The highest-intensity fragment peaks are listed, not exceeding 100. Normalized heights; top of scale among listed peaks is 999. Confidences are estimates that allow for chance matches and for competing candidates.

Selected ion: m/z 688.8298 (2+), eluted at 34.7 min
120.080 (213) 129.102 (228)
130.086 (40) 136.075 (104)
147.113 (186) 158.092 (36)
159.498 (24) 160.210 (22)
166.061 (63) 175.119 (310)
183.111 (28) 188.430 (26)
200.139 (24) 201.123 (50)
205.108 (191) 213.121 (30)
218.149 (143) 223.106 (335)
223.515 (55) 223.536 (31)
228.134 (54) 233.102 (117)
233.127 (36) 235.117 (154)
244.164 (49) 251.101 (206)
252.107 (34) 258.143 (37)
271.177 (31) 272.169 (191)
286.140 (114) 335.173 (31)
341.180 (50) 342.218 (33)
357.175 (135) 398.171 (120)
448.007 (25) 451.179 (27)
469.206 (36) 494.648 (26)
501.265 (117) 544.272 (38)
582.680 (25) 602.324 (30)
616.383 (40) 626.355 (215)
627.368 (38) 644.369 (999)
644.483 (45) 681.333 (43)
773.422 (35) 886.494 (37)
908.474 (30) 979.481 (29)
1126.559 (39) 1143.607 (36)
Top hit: SYFAINHNPDAK
Estimated confidence: 99%
Not ruled out: none found
Theoretical neutral mass: 1375.6521 Da | Precursor mass error: -5.1 ppm | Share of listed intensity explained: 34% | Backbone bonds with an ion: 7 of 11 | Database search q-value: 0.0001 | Order not fixed by the main ion series: S1-Y2, I5-N6, N8-D10
Peak identities:
  120.080 imm(F)
  129.102 y1-H2O
  130.086 y1-NH3
  136.075 imm(Y)
  147.113 y1
  200.139 y2-H2O
  201.123 y2-NH3
  218.149 y2
  223.106 a2
  251.101 b2
  398.171 b3
  469.206 b4
  544.272 y5
  681.333 y6
  979.481 y9
  1126.559 y10

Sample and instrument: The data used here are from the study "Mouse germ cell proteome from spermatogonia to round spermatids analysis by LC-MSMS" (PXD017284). Organism of origin: Mus musculus. Lysis in urea/thiourea/SDS buffer, DTT reduction, IAM alkylation, trypsin digestion; high-pH reversed-phase fractionation into five fractions; Ultimate 3000 nanoLC with Q Exactive HF data-dependent MS/MS. Conditions of this sample: material: male germ cells; fraction: fraction 2. Proteins were digested with trypsin. The instrument was Q Exactive HF, and the fragmentation method was HCD.